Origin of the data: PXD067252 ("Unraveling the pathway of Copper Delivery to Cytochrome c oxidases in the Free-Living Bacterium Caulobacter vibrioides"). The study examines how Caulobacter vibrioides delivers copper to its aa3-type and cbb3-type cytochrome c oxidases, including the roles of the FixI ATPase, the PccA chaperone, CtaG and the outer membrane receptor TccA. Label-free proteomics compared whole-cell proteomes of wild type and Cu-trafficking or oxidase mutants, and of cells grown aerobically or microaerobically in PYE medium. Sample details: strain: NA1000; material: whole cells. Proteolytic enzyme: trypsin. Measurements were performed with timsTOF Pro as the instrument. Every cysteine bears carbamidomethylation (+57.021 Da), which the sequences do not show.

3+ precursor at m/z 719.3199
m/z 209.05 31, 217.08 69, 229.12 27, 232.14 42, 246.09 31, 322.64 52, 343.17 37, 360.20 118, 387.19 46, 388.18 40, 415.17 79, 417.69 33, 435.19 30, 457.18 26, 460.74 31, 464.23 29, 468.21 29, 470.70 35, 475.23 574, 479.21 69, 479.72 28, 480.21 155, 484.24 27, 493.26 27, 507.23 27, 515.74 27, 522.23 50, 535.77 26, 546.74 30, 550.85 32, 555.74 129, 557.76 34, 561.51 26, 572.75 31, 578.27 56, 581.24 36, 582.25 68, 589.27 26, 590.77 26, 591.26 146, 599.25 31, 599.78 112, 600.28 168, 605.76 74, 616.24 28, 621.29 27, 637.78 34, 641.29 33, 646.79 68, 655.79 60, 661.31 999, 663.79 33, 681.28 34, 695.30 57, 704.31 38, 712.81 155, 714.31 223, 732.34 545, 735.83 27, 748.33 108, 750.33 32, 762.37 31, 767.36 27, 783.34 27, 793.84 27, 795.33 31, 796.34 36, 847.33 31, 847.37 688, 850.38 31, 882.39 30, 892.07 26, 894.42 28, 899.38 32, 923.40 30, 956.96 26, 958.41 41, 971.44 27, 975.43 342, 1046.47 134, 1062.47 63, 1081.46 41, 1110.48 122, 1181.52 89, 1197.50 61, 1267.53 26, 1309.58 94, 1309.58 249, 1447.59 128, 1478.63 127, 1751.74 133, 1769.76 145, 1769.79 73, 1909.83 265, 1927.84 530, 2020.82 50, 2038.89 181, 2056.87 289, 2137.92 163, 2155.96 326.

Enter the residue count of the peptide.
It has 19 residues.

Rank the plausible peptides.
- VEGTPHSWTDAQDAWDQGR (confident, 99%)

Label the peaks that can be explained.
  217.08 TD internal
  229.12 b2
  232.14 y2
  322.64 y5-NH3 2+
  343.17 y3-NH3
  360.20 y3
  387.19 b4
  475.23 y4
  479.21 y8-H2O 2+
  484.24 b5
  546.74 b10-H2O 2+
  555.74 b10 2+
  581.24 y10 2+
  582.25 b11-H2O 2+
  591.26 b11 2+
  621.29 b6
  661.31 y5
  704.31 b13-NH3 2+
  712.81 b13 2+
  732.34 y6
  748.33 b14 2+
  847.37 y7
  894.42 b8
  958.41 y8-NH3
  975.43 y8
  1046.47 y9
  1110.48 b10
  1181.52 b11
  1309.58 b12
  1478.63 b14-NH3
  1751.74 y15-H2O
  1769.76 y15
  1909.83 y17-H2O
  1927.84 y17
  2038.89 y18-H2O
  2056.87 y18

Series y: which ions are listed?
y2, y3, y4, y5, y6, y7, y8, y9, y10, y15, y17 and y18.

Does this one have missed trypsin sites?
Zero missed sites.